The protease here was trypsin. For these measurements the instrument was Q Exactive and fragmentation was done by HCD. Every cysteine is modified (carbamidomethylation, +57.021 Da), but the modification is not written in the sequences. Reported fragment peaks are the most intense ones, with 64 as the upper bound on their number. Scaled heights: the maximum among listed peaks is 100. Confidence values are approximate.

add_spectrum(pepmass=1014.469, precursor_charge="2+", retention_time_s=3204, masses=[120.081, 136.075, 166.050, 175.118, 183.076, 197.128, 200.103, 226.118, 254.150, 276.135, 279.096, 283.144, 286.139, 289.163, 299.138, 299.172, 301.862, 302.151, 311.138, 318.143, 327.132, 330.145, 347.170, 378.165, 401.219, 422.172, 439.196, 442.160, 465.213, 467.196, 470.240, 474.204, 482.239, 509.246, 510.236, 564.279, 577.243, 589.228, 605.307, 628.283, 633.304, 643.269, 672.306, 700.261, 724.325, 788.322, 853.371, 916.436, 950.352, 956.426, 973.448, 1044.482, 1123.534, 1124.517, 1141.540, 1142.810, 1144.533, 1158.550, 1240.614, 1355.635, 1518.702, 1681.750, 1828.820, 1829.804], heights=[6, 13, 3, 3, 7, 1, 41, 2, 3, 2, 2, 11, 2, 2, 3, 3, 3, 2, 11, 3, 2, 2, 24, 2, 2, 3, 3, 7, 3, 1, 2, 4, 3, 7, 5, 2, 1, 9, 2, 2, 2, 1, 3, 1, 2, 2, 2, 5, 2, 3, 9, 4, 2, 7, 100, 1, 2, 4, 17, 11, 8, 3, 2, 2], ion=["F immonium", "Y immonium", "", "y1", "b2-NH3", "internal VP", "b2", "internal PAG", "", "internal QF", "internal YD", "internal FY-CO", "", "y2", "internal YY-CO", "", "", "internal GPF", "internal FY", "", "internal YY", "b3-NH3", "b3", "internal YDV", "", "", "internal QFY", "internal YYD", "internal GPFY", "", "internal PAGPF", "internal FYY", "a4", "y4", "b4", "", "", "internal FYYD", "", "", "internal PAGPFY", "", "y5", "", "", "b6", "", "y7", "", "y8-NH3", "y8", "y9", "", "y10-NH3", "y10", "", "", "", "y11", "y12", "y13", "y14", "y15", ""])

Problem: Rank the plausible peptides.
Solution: AQFYYDVPAGPFYGYNR
How sure: firm, 99%

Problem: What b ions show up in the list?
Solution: b2, b3, b4 and b6.

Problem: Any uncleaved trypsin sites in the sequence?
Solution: Missed sites: 0.

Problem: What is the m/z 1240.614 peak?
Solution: The ion at m/z 1240.614 is y11, corresponding to the last 11 residues (VPAGPFYGYNR), charge 1+.

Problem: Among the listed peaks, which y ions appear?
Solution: y1, y2, y4, y5, y7, y8, y9, y10, y11, y12, y13, y14 and y15.